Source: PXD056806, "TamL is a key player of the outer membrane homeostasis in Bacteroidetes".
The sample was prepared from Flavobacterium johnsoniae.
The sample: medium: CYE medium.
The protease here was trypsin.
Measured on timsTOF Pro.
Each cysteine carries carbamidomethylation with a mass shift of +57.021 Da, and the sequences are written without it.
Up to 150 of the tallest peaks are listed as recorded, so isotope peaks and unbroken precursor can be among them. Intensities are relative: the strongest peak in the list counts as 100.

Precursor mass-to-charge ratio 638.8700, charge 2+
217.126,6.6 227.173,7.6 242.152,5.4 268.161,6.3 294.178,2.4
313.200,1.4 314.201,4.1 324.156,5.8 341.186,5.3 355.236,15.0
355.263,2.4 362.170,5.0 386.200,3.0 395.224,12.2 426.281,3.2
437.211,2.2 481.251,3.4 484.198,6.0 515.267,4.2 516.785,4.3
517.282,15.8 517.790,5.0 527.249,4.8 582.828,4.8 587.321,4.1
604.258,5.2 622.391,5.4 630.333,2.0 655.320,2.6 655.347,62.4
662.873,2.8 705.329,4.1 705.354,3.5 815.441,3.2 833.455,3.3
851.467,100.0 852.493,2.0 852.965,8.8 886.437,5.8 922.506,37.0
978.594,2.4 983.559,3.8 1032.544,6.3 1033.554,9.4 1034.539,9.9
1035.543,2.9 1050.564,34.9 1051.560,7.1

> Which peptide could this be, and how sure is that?
LLQAPVPYTFK
Conf.: near certain, 99%

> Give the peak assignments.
[(851.467, "y7"), (655.347, "y5"), (922.506, "y8"), (1050.564, "y9"), (355.236, "b3"), (395.224, "y3"), (227.173, "b2"), (1051.560, "y9 M+1"), (1032.544, "y9-H2O"), (242.152, "internal LQ"), (622.391, "b6"), (362.170, "internal PYT"), (516.785, "y9-H2O(2+)"), (983.559, "b9"), (833.455, "y7-H2O"), (294.178, "y2")]

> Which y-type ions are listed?
y2, y3, y5, y7, y8 and y9.

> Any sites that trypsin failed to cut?
None.